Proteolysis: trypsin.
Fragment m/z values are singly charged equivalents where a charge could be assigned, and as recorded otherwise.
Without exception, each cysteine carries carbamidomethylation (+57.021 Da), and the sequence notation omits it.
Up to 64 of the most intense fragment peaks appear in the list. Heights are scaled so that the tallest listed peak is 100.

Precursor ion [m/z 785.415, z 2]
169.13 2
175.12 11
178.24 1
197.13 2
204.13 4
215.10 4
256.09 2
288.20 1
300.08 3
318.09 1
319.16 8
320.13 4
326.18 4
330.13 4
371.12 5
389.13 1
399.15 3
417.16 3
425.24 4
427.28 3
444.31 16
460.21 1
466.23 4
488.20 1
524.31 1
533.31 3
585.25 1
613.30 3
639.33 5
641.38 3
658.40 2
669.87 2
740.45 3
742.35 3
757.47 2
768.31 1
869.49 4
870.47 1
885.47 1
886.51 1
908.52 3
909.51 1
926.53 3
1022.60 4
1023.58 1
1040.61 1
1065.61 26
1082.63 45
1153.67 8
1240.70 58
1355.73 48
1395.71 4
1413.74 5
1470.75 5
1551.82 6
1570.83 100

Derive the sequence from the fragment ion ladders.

The precursor, m/z 785.415 with charge state 2+, has neutral mass 1568.815 Da.

y series, C-terminal end first, starting from the mass of water plus a proton (19.018):
y1 175.12: +156.10 = R
y3 444.31: +269.19 = maybe L/I + R; order not shown
y5 658.40: +214.09 = maybe D + V; order not shown
y6 757.47: +99.07 = V
y7 886.51: +129.04 = E
y9 1082.63: +196.12 = maybe P + V; order not shown
y10 1153.67: +71.04 = A
y11 1240.70: +87.03 = S
y12 1355.73: +115.03 = D
y13 1470.75: +115.02 = D
Difference between MH+ and the last y ion: 99.07 = V

From the N-terminus, the b series, with one proton (1.007) as its origin:
b2 215.10: +214.09 = maybe D + V; order not shown
b3 330.13: +115.03 = D
b4 417.16: +87.03 = S
b5 488.20: +71.04 = A
b6 585.25: +97.05 = P
b(n) 1395.71: +810.46 = an unread stretch
Last b -> MH+ - H2O (whole peptide): 156.10 = R

Across the two ladders, b 585.25 to the complement of y 886.51: 99.07 = V

Putting the steps together: VDDSAPVEV[214.09 Da][269.19 Da]R. This is not a full sequence.

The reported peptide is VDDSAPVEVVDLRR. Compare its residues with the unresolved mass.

214.09 = VD (calculated 214.095)
269.19 = LR (calculated 269.185)
Peptide mass: 1568.816 Da (calculated).

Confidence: 99%
Annotated peaks: 175.12 (y1); 444.31 (y3); 658.40 (y5); 757.47 (y6); 886.51 (y7); 1082.63 (y9); 1153.67 (y10); 1240.70 (y11); 1355.73 (y12); 1470.75 (y13); 215.10 (b2); 330.13 (b3); 417.16 (b4); 488.20 (b5); 585.25 (b6); 1395.71 (b13); 427.28 (y3-NH3); 641.38 (y5-NH3); 740.45 (y6-NH3); 869.49 (y7-NH3); 1065.61 (y9-NH3); 533.31 (y9-NH3(2+)); 399.15 (b4-H2O); 460.21 (a5); 169.13 (internal PV-CO); 197.13 (internal PV); 300.08 (internal DDS-H2O); 318.09 (internal DDS); 389.13 (internal DDSA); 425.24 (internal PVEV); 524.31 (internal PVEVV); 639.33 (internal PVEVVD)